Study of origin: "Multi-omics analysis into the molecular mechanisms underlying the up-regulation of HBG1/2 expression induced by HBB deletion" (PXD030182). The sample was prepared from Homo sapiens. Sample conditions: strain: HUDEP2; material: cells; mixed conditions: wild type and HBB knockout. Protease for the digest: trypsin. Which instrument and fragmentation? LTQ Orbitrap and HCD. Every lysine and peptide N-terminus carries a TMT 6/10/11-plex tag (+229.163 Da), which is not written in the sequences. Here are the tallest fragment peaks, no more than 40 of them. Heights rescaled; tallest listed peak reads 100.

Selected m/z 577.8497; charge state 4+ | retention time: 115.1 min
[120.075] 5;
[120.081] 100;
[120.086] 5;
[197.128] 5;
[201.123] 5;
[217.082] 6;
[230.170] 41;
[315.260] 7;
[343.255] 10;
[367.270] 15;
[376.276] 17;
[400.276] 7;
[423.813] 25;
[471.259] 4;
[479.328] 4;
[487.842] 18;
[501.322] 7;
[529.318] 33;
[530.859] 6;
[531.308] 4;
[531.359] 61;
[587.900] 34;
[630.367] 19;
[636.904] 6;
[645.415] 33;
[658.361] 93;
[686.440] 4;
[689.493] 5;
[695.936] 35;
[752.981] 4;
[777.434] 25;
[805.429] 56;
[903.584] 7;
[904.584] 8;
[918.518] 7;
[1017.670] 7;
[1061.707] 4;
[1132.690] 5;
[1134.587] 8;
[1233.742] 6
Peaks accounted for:
376.276,y1
367.270,y2^2
423.813,y3^2
487.842,y4^2
1061.707,y5
531.359,y5^2
587.900,y6^2
645.415,y7^2
695.936,y8^2
343.255,b1
400.276,b2
529.318,b3
658.361,b4
805.429,b5
918.518,b6
1134.587,b8
479.328,y4-NH3^2
636.904,y7-NH3^2
315.260,a1
501.322,a3
630.367,a4
777.434,a5
201.123,int(LS)
217.082,int(TD)
686.440,int(SQLK)
120.081,immonium F
230.170,whole tag
Hits: {"IGEEFLTDLSQLKK": 0.99}
Mods: only the fixed ones | Calculated mass: 2307.3658 Da | Precursor mass error: +1.7 ppm | Explained intensity: 90% | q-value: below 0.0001 | Observed mass: 2307.370 Da | Residues whose order the peaks leave open: none